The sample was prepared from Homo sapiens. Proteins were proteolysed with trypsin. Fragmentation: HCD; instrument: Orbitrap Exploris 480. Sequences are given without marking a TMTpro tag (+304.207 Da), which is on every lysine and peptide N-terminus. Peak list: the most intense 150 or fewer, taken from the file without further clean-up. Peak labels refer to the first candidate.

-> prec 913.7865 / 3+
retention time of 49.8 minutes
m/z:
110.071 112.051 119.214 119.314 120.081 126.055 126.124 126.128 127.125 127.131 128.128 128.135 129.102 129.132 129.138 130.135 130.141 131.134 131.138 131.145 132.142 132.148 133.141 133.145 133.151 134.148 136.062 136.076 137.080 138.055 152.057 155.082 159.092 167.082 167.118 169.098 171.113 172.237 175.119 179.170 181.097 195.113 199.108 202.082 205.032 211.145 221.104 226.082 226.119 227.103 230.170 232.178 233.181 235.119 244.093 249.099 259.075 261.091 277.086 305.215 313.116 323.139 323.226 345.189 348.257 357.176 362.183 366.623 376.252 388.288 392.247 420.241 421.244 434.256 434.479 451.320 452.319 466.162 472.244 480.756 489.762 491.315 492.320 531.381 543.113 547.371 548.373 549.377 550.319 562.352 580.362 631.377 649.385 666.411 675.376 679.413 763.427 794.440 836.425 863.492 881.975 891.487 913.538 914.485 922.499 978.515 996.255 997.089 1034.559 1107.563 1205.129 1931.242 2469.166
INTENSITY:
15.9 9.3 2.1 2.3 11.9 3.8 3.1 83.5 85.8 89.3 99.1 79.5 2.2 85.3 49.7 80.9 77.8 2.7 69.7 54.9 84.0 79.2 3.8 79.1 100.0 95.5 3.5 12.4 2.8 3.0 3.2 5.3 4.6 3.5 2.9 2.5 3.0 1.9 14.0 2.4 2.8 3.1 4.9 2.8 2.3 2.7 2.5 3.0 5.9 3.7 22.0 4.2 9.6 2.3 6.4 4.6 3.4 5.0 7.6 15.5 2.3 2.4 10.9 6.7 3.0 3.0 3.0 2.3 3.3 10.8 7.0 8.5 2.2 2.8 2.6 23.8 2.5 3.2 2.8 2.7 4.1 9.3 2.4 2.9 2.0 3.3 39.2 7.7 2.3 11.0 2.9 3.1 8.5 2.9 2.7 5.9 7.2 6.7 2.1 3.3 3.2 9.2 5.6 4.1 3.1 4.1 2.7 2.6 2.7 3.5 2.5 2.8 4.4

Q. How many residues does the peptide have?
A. 19 residues long.

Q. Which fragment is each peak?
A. 451.32 is y1; 548.37 is y2; 679.41 is y3; 794.44 is y4; 922.50 is y5; 392.25 is b1; 491.32 is b2; 562.35 is b3; 649.39 is b4; 763.43 is b5; 891.49 is b6; 978.52 is b7; 1107.56 is b8; 631.38 is b4-H2O; 863.49 is a6; 357.18 is int. LQD; 120.08 is immonium F; 305.22 is cleaved tag; 126.12 is tag reporter; 126.13 is tag reporter; 127.13 is tag reporter; 127.13 is tag reporter; 128.13 is tag reporter; 128.14 is tag reporter; 129.13 is tag reporter; 129.14 is tag reporter; 130.14 is tag reporter; 130.14 is tag reporter; 131.13 is tag reporter; 131.14 is tag reporter; 131.15 is tag reporter; 132.14 is tag reporter; 132.15 is tag reporter; 133.14 is tag reporter; 133.15 is tag reporter; 133.15 is tag reporter; 134.15 is tag reporter; 452.32 is y1 iso1; 492.32 is b2 iso1; 549.38 is y2 iso1

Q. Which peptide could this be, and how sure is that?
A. SVASNQSEM(+15.99)EFSSLQDMPK
ID confidence: 99%

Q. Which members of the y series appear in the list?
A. y1, y2, y3, y4 and y5.

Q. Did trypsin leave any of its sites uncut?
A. Zero.

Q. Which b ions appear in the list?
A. b1, b2, b3, b4, b5, b6, b7 and b8.